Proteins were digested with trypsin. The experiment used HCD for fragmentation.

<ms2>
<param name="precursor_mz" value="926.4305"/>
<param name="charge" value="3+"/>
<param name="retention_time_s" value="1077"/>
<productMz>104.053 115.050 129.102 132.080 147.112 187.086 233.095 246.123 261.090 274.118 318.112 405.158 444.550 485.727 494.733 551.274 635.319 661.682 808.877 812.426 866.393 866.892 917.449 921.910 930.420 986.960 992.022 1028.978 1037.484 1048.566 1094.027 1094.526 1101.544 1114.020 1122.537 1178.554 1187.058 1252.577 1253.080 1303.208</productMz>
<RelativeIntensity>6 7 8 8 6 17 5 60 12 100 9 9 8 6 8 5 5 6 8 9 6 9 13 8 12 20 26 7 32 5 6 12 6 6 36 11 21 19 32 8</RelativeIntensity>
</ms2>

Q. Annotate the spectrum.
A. 147.11 (y1) | 812.43 (y7) | 808.88 (y13^2+) | 866.39 (y14^2+) | 930.42 (y15^2+) | 986.96 (y16^2+) | 1037.48 (y17^2+) | 1094.03 (y18^2+) | 1122.54 (y19^2+) | 1187.06 (y20^2+) | 1252.58 (y21^2+) | 274.12 (b2) | 405.16 (b3) | 129.10 (y1-18) | 921.91 (y15-17^2+) | 1028.98 (y17-17^2+) | 1114.02 (y19-17^2+) | 1178.55 (y20-17^2+) | 246.12 (a2) | 233.10 (int. ME-28) | 261.09 (int. ME) | 318.11 (int. MEG) | 104.05 (imm M) | 866.89 (y14^2+ isotope) | 1094.53 (y18^2+ isotope) | 1253.08 (y21^2+ isotope)

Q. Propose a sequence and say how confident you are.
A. SWMEGLTLQDYSEHC[Carbamidomethyl]KHNESVVK
Estimated probability: 99%

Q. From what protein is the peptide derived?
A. 26S proteasome non-ATPase regulatory subunit 14 (PSMD14, O00487), residues 224 to 246.

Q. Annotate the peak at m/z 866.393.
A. The ion y14^2+ gives the peak at m/z 866.393; it corresponds to the last 14 residues (DYSEHCKHNESVVK), charge 2+.

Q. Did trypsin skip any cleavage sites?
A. n = 1; after K16.